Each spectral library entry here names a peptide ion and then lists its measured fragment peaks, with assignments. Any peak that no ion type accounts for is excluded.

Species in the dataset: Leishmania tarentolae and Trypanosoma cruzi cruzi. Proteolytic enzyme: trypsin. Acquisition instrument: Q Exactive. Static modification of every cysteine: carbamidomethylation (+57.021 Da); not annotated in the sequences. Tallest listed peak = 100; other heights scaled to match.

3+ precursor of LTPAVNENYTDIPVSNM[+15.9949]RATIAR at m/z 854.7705
187.144 41 a2
215.139 29 b2
268.165 22 int. PAV
382.208 15 int. PAVN
616.333 47 y11++
640.877 26 y12-CH4SO++
672.873 57 y12++
730.394 25 y13++
748.914 32 y14-CH4SO++
780.905 51 y14++
783.392 99 y21+++
830.444 23 y15-CH4SO++
862.443 42 y15++
887.460 33 y16-CH4SO++
919.463 53 y16++
951.984 20 y17-CH4SO++
983.994 50 y17++
1009.007 67 y18-CH4SO++
1032.508 21 y18-NH3++
1041.012 100 y18++
1058.542 14 y19-CH4SO++
1082.040 20 y19-NH3++
1090.543 45 y19++
1126.055 16 y20++
1174.591 43 y21++
ID confidence: firm